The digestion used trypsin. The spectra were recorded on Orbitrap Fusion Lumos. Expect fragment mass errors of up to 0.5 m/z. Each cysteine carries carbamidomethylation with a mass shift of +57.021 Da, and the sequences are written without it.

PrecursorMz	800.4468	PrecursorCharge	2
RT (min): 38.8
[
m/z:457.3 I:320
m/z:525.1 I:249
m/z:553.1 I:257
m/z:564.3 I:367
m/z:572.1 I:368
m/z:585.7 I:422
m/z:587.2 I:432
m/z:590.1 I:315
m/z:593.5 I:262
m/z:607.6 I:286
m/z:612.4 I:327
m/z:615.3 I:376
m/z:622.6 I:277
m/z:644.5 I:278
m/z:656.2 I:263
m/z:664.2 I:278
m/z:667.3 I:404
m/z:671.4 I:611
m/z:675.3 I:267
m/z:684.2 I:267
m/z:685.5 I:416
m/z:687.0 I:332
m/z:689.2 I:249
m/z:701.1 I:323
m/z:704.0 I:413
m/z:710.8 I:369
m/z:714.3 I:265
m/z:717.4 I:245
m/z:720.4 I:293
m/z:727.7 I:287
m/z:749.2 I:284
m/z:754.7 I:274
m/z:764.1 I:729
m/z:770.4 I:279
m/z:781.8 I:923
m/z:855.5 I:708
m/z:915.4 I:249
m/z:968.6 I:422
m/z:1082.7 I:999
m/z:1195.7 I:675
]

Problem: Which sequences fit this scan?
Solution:
1. TFGVINLALVDGQPR, 99%

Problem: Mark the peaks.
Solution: y4 (457.3); y6 (671.4); y8 (855.5); y9 (968.6); y10 (1082.7); y11 (1195.7)

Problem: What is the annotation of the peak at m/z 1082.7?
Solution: What appears at m/z 1082.7 is y10, namely the last 10 residues (NLALVDGQPR), charge 1+.